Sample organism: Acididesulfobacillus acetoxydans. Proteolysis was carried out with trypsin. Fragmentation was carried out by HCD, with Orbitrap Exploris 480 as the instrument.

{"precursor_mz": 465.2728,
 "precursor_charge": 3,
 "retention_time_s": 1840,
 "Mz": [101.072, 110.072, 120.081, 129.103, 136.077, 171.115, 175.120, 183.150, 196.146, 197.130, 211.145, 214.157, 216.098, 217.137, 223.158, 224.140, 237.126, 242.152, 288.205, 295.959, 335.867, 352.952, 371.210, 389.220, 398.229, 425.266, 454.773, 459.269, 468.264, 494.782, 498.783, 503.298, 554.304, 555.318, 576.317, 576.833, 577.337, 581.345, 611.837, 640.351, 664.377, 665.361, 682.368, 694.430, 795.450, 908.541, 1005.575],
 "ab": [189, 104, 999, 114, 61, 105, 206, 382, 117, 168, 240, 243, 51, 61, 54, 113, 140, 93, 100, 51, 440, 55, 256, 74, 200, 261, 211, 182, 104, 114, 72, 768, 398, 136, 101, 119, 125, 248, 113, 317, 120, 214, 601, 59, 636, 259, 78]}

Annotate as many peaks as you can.
175.120 is y1 | 288.205 is y2 | 425.266 is y3 | 554.304 is y4 | 682.368 is y5 | 795.450 is y6 | 398.229 is y6++ | 908.541 is y7 | 454.773 is y7++ | 503.298 is y8++ | 335.867 is y8+++ | 576.833 is y9++ | 242.152 is b2 | 389.220 is b3 | 494.782 is y8-NH3++ | 224.140 is b2-H2O | 371.210 is b3-H2O | 468.264 is b4-H2O | 581.345 is b5-H2O | 694.430 is b6-H2O | 101.072 is a1 | 214.157 is a2 | 459.269 is p-H2O+++ | 183.150 is int(PL-CO) | 211.145 is int(PL) | 110.072 is Imm-H | 120.081 is Imm-F | 577.337 is y9++ 13C

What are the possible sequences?
QLFPLLQEHLR, 99%